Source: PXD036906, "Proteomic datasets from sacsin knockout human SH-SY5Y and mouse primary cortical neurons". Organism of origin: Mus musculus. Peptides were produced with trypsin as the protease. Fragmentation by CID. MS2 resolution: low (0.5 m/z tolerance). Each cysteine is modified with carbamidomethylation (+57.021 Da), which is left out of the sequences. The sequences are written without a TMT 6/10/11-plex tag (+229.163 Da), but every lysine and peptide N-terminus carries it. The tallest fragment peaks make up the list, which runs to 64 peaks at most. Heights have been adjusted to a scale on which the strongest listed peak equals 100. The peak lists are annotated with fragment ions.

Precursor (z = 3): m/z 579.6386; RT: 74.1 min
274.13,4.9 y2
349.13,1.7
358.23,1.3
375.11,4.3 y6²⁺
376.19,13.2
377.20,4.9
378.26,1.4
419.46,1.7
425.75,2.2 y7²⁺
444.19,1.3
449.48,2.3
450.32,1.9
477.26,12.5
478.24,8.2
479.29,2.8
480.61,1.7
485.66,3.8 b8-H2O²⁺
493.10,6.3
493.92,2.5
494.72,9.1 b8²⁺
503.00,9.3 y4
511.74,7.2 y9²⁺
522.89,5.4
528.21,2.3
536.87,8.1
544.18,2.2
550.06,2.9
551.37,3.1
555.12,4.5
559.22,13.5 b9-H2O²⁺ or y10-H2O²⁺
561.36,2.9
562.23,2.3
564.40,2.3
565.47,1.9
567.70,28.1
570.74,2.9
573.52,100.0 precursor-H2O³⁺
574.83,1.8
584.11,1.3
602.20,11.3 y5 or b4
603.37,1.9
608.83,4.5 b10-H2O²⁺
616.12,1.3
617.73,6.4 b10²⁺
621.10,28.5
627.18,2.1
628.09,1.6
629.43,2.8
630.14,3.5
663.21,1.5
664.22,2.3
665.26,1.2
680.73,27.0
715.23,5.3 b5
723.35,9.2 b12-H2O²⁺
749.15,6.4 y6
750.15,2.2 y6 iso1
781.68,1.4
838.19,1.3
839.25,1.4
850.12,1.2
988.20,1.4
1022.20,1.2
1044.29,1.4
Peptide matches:
- DLGSLN(deam)GTFVNDVR	50%
- other	50%
Precursor neutral mass: 1735.894 Da